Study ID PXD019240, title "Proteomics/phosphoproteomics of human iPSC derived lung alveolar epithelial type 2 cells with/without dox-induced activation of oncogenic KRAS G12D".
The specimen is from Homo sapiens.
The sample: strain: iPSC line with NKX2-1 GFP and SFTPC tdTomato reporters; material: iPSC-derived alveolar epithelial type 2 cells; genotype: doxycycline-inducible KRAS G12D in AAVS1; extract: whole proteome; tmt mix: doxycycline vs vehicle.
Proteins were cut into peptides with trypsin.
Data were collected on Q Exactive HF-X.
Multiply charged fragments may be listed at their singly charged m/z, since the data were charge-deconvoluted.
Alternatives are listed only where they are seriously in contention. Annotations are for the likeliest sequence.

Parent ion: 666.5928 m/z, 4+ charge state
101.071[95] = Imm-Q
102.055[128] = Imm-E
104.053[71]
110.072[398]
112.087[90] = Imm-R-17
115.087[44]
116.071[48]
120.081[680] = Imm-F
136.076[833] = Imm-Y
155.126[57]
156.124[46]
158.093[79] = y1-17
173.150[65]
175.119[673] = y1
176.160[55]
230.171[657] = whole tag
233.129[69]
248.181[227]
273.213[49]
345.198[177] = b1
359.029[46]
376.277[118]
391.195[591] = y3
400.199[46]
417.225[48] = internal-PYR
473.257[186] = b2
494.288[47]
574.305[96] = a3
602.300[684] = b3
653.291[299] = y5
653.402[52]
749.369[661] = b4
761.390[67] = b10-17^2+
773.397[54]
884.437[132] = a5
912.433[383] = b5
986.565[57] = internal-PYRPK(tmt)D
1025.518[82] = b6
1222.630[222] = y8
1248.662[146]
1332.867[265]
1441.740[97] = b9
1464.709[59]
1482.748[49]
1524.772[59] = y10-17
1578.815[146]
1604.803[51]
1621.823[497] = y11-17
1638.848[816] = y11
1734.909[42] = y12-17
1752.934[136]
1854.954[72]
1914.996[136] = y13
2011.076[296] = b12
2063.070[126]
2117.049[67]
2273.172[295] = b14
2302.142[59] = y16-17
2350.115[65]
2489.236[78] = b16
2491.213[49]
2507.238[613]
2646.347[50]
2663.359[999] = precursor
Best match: (tmt)-DQEFYIPYRPK(tmt)DFDSER
Certainty: 99%
Mods: a TMT 6/10/11-plex tag on the N-terminus and a TMT 6/10/11-plex tag on K11
Mass error: -0.5 ppm
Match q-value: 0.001
Protein: ATP-dependent RNA helicase DDX54 (DDX54, Q8TDD1)
Neutral mass: 2662.342 Da
Residues whose order the peaks leave open: P7-R9, P10-D12, F13-D14, S15-E16